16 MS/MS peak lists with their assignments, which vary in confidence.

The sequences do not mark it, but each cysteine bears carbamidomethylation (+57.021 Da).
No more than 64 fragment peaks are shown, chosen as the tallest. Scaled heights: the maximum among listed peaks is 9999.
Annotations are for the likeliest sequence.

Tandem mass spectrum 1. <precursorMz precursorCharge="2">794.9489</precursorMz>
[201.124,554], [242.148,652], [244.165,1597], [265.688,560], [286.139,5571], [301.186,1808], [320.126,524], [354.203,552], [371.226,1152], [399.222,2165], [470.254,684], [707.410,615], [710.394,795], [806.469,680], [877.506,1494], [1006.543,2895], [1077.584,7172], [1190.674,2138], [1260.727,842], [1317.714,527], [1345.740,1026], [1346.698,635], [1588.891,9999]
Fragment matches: no ion series assigned
Best candidate: unidentified

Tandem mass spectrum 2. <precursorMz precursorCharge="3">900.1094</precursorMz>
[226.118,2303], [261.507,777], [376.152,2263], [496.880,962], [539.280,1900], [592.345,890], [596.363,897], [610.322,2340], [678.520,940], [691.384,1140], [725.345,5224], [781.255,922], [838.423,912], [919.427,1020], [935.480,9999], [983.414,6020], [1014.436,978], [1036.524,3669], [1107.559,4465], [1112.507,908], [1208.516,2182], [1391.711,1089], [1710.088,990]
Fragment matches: 226.12: internal PQ, 376.15: b3, 539.28: y5, 610.32: y6, 725.35: y7, 838.42: y8, 919.43: b9-CH4SO, 935.48: y9, 983.41: b9, 1036.52: y10, 1107.56: y11, 1208.52: b11, 1391.71: y14
Best candidate: M(+15.99)DIIQHGGDPQVGNLATPIN(+0.98)ASAFSK
Probability correct: 0.90
Matched intensity: 82%
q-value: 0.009
Source protein: Photosystem I reaction center subunit XI (psaL, Q54753)
Residues the ladder does not order: M1-I3, I4-D9, P10-Q11, G13-L15, S22-K26

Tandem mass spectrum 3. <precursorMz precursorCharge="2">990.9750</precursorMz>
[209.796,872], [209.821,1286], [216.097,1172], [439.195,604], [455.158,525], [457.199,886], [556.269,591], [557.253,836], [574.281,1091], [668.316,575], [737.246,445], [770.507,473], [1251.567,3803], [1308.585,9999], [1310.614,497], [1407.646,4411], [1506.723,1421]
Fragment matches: 216.10: b2, 457.20: b5-H2O, 556.27: b6-H2O, 557.25: b6-NH3, 574.28: b6, 668.32: y5, 1251.57: y11, 1308.59: y12, 1407.65: y13, 1506.72: y14
Best candidate: NTTSAVVGPSGVNEGW(+31.99)AFR
Probability correct: 0.35
Could also be: something unlisted [0.65]

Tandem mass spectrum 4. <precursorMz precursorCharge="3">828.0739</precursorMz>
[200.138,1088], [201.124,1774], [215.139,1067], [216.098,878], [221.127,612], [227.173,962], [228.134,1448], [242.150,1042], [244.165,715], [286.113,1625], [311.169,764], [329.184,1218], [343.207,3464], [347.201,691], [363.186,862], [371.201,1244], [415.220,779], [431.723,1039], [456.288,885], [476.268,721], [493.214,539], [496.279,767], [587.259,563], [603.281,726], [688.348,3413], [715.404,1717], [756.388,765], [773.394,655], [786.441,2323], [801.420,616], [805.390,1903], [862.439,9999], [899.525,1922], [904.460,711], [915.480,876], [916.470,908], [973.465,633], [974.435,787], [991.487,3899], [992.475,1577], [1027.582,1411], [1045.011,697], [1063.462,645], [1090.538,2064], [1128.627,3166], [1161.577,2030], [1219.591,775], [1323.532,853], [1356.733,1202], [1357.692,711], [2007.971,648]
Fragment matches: 286.11: b3, 347.20: y3, 431.72: y7++, 862.44: y7, 973.47: y8-H2O, 974.44: y8-NH3, 991.49: y8, 1063.46: b10-NH3, 1090.54: y9, 1161.58: y10
Best candidate: GNNIQFGDYALQAVEPSW(+31.99)ITAR
Probability correct: 0.35
Could also be: something unlisted [0.65]

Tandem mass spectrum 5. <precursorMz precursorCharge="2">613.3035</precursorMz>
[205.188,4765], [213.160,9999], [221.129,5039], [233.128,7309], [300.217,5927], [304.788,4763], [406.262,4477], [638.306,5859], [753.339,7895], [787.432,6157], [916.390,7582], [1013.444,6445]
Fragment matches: 213.16: b2, 638.31: y4, 753.34: y5, 916.39: y6, 1013.44: y7
Best candidate: LVPYDNW(+15.99)FR
Probability correct: 0.70
Could also be: something unlisted [0.30]

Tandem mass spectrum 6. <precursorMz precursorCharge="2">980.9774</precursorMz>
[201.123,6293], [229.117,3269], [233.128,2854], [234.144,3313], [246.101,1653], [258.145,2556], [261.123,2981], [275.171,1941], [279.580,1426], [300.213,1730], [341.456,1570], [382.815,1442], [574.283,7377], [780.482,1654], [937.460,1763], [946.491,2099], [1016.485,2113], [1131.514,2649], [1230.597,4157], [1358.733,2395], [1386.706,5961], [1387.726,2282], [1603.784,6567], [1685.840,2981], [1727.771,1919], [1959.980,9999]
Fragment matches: 201.12: a2, 229.12: b2, 234.14: y2, 1016.49: b9, 1131.51: y10, 1230.60: y11, 1603.78: y14, 1727.77: b15
Best candidate: DIEPYIVDAQFTALESK plus a sodium ion in place of a proton (+21.982 Da), site not determined
Probability correct: 0.40
Could also be: something unlisted [0.60]

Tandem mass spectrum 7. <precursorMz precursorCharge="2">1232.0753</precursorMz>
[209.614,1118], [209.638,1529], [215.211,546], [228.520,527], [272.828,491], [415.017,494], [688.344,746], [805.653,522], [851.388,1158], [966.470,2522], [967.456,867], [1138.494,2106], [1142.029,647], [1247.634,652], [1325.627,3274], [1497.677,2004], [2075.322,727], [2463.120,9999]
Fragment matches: 851.39: b8, 966.47: y8, 1138.49: y10, 1325.63: b12, 1497.68: b14, 2463.12: prec
Best candidate: FTVTPPADVFIDGDQRLNTGDY plus a sodium ion in place of a proton (+21.982 Da), site not determined
Probability correct: 0.40
Could also be: something unlisted [0.60]

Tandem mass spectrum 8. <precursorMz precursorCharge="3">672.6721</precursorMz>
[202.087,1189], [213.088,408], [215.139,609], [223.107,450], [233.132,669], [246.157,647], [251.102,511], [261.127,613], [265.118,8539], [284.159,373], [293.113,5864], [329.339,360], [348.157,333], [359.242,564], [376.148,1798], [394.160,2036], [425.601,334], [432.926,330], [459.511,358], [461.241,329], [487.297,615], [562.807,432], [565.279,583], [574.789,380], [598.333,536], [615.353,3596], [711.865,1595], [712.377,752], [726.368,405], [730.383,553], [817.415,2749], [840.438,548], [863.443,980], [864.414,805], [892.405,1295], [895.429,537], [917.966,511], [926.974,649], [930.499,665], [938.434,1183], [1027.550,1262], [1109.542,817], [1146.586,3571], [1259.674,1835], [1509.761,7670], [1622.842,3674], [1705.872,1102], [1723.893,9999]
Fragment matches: no ion series assigned
Best candidate: no peptide assigned

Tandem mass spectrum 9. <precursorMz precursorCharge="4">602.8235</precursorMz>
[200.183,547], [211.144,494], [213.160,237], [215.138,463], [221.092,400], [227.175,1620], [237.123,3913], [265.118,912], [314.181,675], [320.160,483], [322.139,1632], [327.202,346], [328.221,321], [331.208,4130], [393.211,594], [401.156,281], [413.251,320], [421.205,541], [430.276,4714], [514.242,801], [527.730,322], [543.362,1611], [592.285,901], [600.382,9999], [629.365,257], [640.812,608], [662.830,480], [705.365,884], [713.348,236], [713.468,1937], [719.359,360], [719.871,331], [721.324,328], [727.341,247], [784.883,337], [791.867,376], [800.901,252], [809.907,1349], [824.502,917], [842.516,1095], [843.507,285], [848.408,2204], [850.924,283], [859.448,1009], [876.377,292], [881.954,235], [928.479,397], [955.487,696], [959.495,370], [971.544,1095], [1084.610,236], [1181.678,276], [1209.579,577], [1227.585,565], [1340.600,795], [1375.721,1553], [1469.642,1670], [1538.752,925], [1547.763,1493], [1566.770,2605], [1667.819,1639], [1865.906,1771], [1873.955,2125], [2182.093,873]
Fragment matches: 211.14: internal PI, 213.16: internal LV, 215.14: internal IT, 221.09: internal YG, 227.18: b2, 237.12: internal TY-CO, 265.12: internal TY, 314.18: y3-NH3, 320.16: internal YGV, 322.14: internal TYG, 327.20: internal GVVA, 328.22: b3, 331.21: y3, 413.25: y4-NH3, 421.21: internal TYGV, 430.28: y4, 543.36: y5, 600.38: y6, 629.37: b6-H2O, 713.47: y7, 824.50: y8-H2O, 842.52: y8, 959.50: y19++, 971.54: y9, 1181.68: y11, 1209.58: b12-H2O, 1227.59: b12, 1566.77: b15, 1865.91: b18, 2182.09: y21
Best candidate: LITYGVVAGDVTPIEEIGLVGVR with a calcium ion in place of two protons (+37.947 Da) (unlocalised)
Probability correct: 0.90
Source protein: Allophycocyanin alpha subunit (apcA, B1XQM2)

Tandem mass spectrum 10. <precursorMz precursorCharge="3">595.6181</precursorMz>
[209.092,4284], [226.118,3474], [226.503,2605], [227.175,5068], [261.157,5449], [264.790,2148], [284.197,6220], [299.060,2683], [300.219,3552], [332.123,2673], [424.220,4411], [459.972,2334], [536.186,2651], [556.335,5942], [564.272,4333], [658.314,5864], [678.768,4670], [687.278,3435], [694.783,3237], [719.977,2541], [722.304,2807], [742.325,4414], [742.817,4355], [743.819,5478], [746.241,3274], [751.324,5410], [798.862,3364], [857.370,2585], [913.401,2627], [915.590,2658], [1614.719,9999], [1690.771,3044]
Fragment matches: 227.18: internal LL, 261.16: y2, 284.20: b3, 424.22: y3, 658.31: y5, 694.78: y11++, 742.33: y12-H2O++, 742.82: y12-NH3++, 751.32: y12++, 798.86: y13-H2O++, 1614.72: y13
Best candidate: GLLLSETFIDSFYNK + a calcium ion in place of two protons (+37.947 Da) (site open)
Probability correct: 0.40
Could also be: something unlisted [0.60]

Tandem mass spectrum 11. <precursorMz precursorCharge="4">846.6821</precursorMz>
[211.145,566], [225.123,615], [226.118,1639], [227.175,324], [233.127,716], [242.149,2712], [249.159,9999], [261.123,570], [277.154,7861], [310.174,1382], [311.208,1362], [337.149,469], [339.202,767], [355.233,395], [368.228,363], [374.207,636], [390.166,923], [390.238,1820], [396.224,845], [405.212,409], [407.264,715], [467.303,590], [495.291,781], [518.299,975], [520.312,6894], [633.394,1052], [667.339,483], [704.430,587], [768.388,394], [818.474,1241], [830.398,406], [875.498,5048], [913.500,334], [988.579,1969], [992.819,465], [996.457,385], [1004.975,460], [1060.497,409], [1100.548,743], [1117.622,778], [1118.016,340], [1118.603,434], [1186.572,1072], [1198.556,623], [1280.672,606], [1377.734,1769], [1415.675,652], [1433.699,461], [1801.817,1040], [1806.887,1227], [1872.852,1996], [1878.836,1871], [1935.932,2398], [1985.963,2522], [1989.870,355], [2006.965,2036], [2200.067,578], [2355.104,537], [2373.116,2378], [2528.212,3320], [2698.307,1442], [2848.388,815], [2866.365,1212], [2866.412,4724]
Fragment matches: 211.15: internal LP, 226.12: internal QP, 227.18: internal IL, 233.13: internal PY-CO, 242.15: internal LQ, 249.16: a2, 261.12: internal PY, 277.15: b2, 310.17: y2, 339.20: internal LQP, 355.23: internal ILQ, 374.21: internal PLY, 390.17: internal PYE, 390.24: b3, 396.22: internal NALP, 495.29: internal PAGLGV, 518.30: b4, 520.31: y4, 633.39: y5, 704.43: y6, 818.47: y7, 875.50: y8, 913.50: b9, 988.58: y9, 1100.55: y20++, 1117.62: y10, 1186.57: y22++, 1280.67: y11, 1377.73: y12, 1433.70: y28++, 1801.82: y16, 1806.89: b18, 1872.85: y17, 1935.93: b19, 1985.96: y18, 2006.97: b20, 2200.07: y20, 2355.10: y22-NH3, 2528.21: y24, 2698.31: y26, 2848.39: y28-H2O, 2866.41: y28
Best candidate: YILQPAGLGVGDTIIAGEEAPYEIGNALPLYK and a calcium ion in place of two protons (+37.947 Da), position not fixed by the fragments
Probability correct: 0.90
Source protein: Large ribosomal subunit protein uL2 (rplB, B1XJT6)

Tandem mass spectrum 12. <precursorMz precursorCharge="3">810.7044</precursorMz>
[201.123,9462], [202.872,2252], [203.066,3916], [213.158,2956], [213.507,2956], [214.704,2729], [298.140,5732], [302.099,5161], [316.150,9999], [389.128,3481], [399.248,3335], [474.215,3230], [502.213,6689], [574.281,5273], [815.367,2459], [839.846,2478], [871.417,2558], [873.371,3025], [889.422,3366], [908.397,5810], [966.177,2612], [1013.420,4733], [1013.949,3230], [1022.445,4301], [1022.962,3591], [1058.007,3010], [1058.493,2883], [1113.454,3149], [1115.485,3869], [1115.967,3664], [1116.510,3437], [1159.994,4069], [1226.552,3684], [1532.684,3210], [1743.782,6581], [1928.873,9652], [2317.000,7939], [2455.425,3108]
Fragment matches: 201.12: b2, 203.07: internal SD, 298.14: b3-H2O, 302.10: internal DAD, 316.15: b3, 389.13: internal SDAD, 474.22: a5, 502.21: b5, 871.42: y7-H2O, 889.42: y7, 908.40: y16++, 1013.95: y18-NH3++, 1022.45: y18++, 1113.45: y9, 1115.49: y20++, 1928.87: y17, 2317.00: y21
Best candidate: LSDADIANVAAYIADQAENNKW with a potassium ion in place of a proton (+37.956 Da) (unlocalised)
Probability correct: 0.40
Could also be: something unlisted [0.60]

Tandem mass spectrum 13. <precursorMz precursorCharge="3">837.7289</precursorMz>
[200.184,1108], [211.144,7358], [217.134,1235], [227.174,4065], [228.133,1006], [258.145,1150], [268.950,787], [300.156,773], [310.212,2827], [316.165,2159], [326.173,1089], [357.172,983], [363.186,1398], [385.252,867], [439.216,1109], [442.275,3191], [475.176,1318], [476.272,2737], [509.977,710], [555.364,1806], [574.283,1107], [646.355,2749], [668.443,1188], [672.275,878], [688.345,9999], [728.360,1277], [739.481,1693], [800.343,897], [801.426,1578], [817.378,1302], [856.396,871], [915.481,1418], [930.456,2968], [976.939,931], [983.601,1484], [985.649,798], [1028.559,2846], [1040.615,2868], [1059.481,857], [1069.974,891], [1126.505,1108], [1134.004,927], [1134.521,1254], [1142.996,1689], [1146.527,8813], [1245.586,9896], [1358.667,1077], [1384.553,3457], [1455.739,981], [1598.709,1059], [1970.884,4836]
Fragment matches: 227.17: b2, 258.15: y2-H2O, 326.17: internal IPD, 363.19: y3, 476.27: y4, 688.35: y6, 915.48: y8, 976.94: y17-H2O++, 1028.56: y9, 1069.97: y19-NH3++, 1134.00: y20-H2O++, 1143.00: y20++, 1384.55: b12, 1970.88: y17
Best candidate: IIENAPYDSVEDVLNIPDLSEK with a calcium ion in place of two protons (+37.947 Da) (unlocalised)
Probability correct: 0.40
Could also be: something unlisted [0.60]

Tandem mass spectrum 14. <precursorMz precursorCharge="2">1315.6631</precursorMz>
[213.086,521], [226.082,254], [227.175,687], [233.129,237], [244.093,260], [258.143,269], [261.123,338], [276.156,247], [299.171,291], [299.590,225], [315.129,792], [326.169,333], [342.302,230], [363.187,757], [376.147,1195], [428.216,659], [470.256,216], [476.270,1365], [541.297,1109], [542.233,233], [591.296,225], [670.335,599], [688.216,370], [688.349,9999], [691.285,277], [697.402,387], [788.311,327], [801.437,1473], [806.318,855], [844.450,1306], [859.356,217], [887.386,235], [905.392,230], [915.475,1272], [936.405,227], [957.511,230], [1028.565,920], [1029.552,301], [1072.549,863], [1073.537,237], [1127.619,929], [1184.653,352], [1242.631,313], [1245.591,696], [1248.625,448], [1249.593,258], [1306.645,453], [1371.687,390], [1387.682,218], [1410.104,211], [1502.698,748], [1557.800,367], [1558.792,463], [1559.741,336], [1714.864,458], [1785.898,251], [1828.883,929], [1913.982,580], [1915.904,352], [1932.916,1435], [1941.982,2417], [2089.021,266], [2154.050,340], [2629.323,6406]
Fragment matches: 213.09: internal PD, 226.08: internal EN-H2O, 227.18: internal II, 233.13: internal PY-CO, 244.09: internal EN, 258.14: y2-H2O, 261.12: internal PY, 276.16: y2, 315.13: internal ENA, 326.17: internal IPD, 363.19: y3, 376.15: internal PYD, 428.22: internal IENA, 470.26: internal IIEN, 476.27: y4, 591.30: y5, 670.34: y6-H2O, 688.35: y6, 697.40: b6, 801.44: y7, 915.48: y8, 957.51: b8, 1028.57: y9, 1072.55: b9, 1127.62: y10, 1306.65: prec-NH3++, 1371.69: y12, 1387.68: b12, 1502.70: b13, 1557.80: y14, 1558.79: y14 isotope, 1714.86: b15, 1828.88: b16, 1913.98: a17, 1915.90: y17-NH3, 1932.92: y17, 1941.98: b17, 2154.05: b19, 2629.32: prec
Best candidate: RIIENAPYDSVEDVLNIPDLSEK as its M+1 isotope
Probability correct: 0.90
Matched intensity: 81%
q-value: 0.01
Source protein: Photosystem II extrinsic protein U (psbU, P74765)
Residues the ladder does not order: R1-A6, P7-Y8, S10-V11, E22-K23

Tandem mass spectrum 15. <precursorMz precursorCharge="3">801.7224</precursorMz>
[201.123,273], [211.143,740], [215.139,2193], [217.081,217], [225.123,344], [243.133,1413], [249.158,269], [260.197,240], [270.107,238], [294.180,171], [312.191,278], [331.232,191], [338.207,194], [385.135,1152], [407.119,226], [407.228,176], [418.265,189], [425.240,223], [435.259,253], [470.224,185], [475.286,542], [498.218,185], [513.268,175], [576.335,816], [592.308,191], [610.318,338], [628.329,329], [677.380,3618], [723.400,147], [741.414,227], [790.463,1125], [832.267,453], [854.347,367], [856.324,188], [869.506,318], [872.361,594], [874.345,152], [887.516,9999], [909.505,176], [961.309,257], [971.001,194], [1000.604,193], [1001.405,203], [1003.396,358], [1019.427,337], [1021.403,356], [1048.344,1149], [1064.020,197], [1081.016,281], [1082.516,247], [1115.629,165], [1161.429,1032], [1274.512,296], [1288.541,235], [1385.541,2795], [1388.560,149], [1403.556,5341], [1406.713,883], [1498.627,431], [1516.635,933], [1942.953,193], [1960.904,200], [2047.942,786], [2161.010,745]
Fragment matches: 201.12: y4-NH3++, 211.14: internal IP, 215.14: a2, 217.08: internal SE, 225.12: b2-H2O, 243.13: b2, 260.20: y2, 270.11: internal PGD, 294.18: internal PIT-H2O, 312.19: internal PIT, 331.23: y3, 338.21: b3-H2O, 385.14: internal PGDD, 418.27: y4, 425.24: b4-H2O, 435.26: y9-H2O++, 475.29: y5, 498.22: internal PGDDI, 576.34: y6, 677.38: y7, 790.46: y8, 854.35: b7-H2O, 869.51: y9-H2O, 872.36: b7, 887.52: y9, 1000.60: y10, 1019.43: b8, 1081.02: y20++, 1115.63: y11, 1288.54: b11, 1385.54: b12-H2O, 1403.56: b12, 1498.63: b13-H2O, 1516.64: b13, 1960.90: y18, 2047.94: y19, 2161.01: y20
Best candidate: ELLSEYDFPGDDIPITTGSALK plus a sodium ion in place of a proton (+21.982 Da), site not determined
Probability correct: 0.90
Source protein: Elongation factor Tu (tuf, B1XI63)

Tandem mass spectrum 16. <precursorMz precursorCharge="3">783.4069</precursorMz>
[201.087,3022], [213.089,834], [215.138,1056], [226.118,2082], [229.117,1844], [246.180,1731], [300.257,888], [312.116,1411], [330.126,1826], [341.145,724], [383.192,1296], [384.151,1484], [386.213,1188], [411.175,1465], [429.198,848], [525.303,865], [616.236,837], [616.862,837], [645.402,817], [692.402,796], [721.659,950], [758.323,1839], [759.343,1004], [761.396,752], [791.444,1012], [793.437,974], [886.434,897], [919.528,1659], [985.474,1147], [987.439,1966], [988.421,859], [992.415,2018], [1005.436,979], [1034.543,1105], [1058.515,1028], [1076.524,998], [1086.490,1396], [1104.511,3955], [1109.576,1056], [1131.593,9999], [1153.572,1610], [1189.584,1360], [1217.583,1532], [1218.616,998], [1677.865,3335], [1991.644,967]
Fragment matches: 201.09: b2, 226.12: internal PQ, 229.12: internal EV, 246.18: y2, 312.12: b3-H2O, 330.13: b3, 341.15: internal PDQ, 429.20: b4, 525.30: internal PQSVL, 692.40: y6, 919.53: y8, 987.44: b9-H2O, 988.42: b9-NH3, 1005.44: b9, 1034.54: y9, 1086.49: b10-H2O, 1104.51: b10, 1131.59: y10, 1217.58: b11
Best candidate: EAEVEIPQSVLPDQVFEAVVK + a sodium ion in place of a proton (+21.982 Da) (site open)
Probability correct: 0.90
Source protein: Cytochrome f (petA, P26293)

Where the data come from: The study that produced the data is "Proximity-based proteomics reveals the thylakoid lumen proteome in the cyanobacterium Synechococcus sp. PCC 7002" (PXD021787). The study's record names Synechococcus sp. and Picosynechococcus sp. PCC 7002. APEX2 proximity labelling was used to map the thylakoid lumen proteome of the cyanobacterium Synechococcus sp. PCC 7002. Biotinylated proteins from cells expressing lumen-targeted PsbU-APEX2 were compared with those from cells expressing cytoplasmic GFP-APEX2 (two independent samples each) by label-free proteomics. The digest was prepared with trypsin. Mass spectrometer used: Q Exactive HF-X. The software merged each recognised isotope cluster into one peak at charge 1.